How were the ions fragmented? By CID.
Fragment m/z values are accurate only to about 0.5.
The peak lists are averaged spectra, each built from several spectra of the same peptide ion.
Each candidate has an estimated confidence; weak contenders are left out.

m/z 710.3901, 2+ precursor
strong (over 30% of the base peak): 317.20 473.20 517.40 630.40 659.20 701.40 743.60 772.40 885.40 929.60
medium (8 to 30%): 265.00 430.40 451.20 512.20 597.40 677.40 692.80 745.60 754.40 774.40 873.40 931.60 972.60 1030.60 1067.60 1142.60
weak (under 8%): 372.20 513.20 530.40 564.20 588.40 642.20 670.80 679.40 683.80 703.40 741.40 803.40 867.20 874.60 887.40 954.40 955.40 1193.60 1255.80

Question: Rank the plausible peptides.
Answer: EPYTGEIISIGLK - confident

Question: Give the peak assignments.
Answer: y3 +GLK = 317.20; y4 +I = 430.40; y5 +S = 517.40; y6 +I = 630.40; y7 +I = 743.60; y9 +GE = 929.60; y10 +T = 1030.60; y11 +Y = 1193.60; y11(2+) = 597.40; b6 = 677.40; y11-H2O(2+) = 588.40; b3-H2O = 372.20; b4-H2O = 473.20; b5-H2O = 530.40; b6-H2O = 659.20; b7-H2O = 772.40; b8-H2O = 885.40; b9-H2O = 972.60; b11-H2O = 1142.60; b12-H2O = 1255.80; parent-H2O(2+) = 701.40

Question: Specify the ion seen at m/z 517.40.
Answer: What appears at m/z 517.40 is y5, namely the last 5 residues (SIGLK), charge 1+.